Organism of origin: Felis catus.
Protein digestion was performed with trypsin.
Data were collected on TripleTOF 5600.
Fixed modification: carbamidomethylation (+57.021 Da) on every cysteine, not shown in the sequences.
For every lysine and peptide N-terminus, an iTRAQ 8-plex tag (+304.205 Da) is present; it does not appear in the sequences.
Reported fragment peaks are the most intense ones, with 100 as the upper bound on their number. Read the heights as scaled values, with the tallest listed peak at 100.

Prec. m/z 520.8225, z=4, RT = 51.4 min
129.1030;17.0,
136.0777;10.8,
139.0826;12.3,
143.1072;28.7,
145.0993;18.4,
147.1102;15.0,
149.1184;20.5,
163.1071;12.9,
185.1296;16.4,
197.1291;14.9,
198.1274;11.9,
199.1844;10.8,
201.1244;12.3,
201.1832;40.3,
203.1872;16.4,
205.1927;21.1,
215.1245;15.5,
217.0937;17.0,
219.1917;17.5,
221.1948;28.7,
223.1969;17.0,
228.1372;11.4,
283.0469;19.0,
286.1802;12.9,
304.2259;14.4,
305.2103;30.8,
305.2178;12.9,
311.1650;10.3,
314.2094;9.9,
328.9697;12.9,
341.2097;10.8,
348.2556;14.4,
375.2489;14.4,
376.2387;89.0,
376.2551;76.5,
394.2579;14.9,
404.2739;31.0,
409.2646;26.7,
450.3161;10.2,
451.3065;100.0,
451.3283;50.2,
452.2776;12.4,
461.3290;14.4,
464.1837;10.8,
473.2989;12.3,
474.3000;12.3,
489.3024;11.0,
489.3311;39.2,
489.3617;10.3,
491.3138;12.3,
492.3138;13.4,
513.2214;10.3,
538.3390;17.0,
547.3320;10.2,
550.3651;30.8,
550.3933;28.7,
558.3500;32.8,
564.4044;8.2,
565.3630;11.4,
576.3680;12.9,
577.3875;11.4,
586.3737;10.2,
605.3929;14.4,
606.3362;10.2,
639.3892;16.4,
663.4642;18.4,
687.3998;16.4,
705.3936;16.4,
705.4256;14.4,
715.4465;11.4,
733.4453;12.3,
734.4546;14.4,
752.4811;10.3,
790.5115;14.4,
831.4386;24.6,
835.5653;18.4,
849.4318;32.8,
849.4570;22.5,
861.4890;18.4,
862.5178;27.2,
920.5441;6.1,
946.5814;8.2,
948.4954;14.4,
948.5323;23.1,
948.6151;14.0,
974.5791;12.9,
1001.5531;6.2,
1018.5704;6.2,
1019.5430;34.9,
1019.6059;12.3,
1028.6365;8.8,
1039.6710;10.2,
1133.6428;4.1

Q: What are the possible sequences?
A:
1) AISESGVALITALVK | 0.99

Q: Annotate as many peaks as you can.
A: 348.2556 [a1], 376.2551 [b1], 489.3311 [b2], 550.3933 [y2], 558.3500 [b3-H2O], 576.3680 [b3], 663.4642 [y3], 687.3998 [b4-H2O], 831.4386 [b6-H2O], 835.5653 [y5], 849.4570 [b6], 920.5441 [a7], 948.5323 [b7], 1001.5531 [b8-H2O]

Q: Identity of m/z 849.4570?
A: The peak at m/z 849.4570 is b6: the first 6 residues (AISESG), charge 1+.